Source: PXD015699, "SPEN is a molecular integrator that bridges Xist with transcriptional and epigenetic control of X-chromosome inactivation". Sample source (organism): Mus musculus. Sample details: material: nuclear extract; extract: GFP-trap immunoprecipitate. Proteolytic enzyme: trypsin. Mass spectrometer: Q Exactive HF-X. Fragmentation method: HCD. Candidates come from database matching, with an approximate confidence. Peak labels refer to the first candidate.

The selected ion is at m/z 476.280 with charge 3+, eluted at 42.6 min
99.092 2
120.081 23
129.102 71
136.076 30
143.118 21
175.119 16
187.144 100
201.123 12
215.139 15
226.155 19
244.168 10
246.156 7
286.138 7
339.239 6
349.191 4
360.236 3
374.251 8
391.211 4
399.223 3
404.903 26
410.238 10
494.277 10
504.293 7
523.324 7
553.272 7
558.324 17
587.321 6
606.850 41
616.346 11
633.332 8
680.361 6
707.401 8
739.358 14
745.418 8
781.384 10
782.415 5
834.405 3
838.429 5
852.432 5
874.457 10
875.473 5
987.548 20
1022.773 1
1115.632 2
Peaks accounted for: 175.119 = y1 | 187.144 = a2 | 215.139 = b2 | 226.155 = PK internal | 244.168 = y4(2+) | 246.156 = y2 | 339.239 = LPK internal | 374.251 = y3 | 404.903 = y10(3+) | 494.277 = y8(2+) | 558.324 = y9(2+) | 606.850 = y10(2+) | 745.418 = y6 | 874.457 = y7 | 987.548 = y8 | 1115.632 = y9
ID: TLPKLEEELKAR (prob. 99%)
Monoisotopic mass: 1425.8191 Da | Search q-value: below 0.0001 | Protein: Protein regulator of cytokinesis 1 (Prc1, Q99K43) | Position in protein: 398-409 | Organism: Mus musculus | Precursor neutral mass: 1425.818 Da | Stretches of unproven order: T1-L2
Probably co-isolated: RSFIESNV [z=2] - 391.211 = b3 | 504.293 = b4 | 633.332 = b5 | 834.405 = b7